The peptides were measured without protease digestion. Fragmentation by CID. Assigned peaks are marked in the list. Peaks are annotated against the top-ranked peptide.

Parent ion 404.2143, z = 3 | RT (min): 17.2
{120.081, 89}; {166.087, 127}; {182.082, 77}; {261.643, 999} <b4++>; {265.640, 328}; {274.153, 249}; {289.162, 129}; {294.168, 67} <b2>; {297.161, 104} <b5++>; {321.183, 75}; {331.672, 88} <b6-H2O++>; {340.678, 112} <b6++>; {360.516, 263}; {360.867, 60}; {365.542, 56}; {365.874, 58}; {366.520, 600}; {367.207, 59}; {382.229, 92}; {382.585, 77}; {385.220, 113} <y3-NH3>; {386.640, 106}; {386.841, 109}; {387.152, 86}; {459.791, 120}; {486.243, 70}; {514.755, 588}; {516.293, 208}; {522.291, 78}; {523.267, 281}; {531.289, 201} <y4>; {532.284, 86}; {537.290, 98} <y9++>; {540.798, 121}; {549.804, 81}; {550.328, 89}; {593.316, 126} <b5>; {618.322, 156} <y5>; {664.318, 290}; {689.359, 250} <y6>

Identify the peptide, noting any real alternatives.
HRLDASENRL
Assignment confidence: very strong, 99%

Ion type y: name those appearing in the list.
y4, y5, y6 and y9.